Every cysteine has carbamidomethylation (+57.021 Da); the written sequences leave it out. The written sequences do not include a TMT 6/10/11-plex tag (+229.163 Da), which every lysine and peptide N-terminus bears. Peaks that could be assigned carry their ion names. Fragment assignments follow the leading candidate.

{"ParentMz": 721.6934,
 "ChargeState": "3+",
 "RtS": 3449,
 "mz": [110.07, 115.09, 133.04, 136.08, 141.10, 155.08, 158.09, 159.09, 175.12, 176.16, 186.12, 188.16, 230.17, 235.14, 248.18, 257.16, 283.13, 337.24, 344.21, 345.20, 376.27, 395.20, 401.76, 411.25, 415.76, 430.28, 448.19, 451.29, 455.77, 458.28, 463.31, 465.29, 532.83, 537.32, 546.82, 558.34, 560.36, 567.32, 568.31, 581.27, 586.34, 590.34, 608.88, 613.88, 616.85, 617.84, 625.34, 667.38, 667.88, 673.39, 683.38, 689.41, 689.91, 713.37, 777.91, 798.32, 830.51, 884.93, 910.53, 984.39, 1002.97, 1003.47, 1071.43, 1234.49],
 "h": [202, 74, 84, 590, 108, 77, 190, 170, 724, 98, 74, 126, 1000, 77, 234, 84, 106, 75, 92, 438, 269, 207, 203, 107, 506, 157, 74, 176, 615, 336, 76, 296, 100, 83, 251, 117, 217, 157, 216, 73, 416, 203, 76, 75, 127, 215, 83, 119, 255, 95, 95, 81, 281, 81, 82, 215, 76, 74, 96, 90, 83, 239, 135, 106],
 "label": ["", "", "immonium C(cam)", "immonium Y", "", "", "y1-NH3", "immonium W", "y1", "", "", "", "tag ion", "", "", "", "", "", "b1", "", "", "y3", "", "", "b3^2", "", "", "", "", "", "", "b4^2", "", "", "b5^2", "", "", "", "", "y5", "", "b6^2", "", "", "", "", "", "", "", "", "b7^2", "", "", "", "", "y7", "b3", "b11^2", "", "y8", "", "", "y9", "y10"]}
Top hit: NKEVYSWGCGEYGR [0.99]
Chemical formula: C90[13C]8H145N23[15N]2O28S; Calculated mass: 2162.0621 Da; Precursor error: -1.7 ppm; Matched intensity: 42%; Backbone bonds with an ion: 9 of 13; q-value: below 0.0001; Precursor neutral mass: 2162.058 Da; Residues whose order the peaks leave open: K2-E3, G8-C9, G10-E11, Y12-G13

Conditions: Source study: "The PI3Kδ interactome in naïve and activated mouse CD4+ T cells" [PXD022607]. Origin (species): Mus musculus. Conditions of this sample: material: CD4+ T cell blasts; extract: streptavidin affinity purification; mixed: p110δ-AviTag vs control pull-down, unstimulated vs TCR-stimulated. The protease used was trypsin. Note that the data were acquired on Q Exactive Plus with HCD fragmentation.